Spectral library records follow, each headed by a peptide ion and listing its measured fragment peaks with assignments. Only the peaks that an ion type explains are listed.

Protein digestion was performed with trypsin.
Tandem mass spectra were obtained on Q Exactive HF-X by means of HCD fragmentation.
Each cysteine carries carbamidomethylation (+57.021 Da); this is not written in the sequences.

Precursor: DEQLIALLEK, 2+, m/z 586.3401
101.073 (61)(imm(Q)) 102.057 (15)(imm(E)) 129.104 (70)(y1-H2O) 130.088 (16)(y1-NH3) 147.115 (39)(y1) 157.136 (15)(internal IA-CO) 185.131 (15)(internal IA) 217.085 (96)(a2) 245.080 (78)(b2) 258.148 (23)(y2-H2O)
276.159 (30)(y2) 298.217 (27)(internal LIA) 355.130 (16)(b3-H2O) 373.141 (87)(b3) 389.245 (40)(y3) 411.304 (15)(internal LIAL) 455.299 (41)(y8-H2O++) 486.225 (26)(b4) 502.331 (33)(y4) 573.370 (94)(y5)
686.455 (100)(y6) 799.540 (64)(y7) 910.575 (19)(y8-NH3) 927.602 (27)(y8)
Match confidence: firm